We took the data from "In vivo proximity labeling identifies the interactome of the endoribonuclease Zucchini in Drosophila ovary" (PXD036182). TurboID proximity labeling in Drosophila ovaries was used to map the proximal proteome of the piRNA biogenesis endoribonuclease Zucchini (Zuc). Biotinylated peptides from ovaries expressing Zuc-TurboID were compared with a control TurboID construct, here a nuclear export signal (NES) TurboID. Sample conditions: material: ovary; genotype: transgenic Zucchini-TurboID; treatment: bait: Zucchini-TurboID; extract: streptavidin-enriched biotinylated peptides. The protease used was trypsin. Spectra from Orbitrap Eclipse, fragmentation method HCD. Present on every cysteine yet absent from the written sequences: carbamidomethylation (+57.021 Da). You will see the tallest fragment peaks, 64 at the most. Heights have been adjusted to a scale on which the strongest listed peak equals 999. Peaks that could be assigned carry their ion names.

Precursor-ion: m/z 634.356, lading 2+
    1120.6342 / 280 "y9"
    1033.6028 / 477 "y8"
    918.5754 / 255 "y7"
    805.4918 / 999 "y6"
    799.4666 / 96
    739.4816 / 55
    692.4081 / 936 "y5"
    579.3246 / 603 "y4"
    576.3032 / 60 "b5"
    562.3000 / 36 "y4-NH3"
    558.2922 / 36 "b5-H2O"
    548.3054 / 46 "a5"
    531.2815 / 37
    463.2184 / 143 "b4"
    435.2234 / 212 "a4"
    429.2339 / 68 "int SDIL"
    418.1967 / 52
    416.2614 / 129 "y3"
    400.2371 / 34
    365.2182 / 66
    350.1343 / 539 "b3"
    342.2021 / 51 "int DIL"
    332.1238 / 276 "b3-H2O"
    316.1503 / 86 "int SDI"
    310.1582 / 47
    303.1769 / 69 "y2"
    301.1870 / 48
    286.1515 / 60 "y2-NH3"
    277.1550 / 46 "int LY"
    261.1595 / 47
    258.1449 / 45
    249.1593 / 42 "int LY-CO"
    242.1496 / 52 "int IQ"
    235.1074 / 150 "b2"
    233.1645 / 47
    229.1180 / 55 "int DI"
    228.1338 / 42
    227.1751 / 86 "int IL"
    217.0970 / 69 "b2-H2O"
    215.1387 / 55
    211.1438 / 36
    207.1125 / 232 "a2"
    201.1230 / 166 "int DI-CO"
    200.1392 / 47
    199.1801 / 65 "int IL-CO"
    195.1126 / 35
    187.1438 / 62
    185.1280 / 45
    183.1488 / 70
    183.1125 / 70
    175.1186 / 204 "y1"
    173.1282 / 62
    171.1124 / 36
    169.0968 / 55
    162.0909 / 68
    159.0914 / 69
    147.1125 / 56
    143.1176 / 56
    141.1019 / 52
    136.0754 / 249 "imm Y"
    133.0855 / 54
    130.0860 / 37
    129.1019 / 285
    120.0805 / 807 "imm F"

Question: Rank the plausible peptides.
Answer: FSDILLYIQR 99%

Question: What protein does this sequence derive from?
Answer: Eukaryotic translation initiation factor 3 subunit L (eIF3l, Q9VTU4), residues 307 to 316.

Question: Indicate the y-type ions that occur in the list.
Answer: y1, y2, y3, y4, y5, y6, y7, y8 and y9.

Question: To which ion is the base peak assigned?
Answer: m/z 805.4918 is identified as y6, representing the last 6 residues (LLYIQR), charge 1+.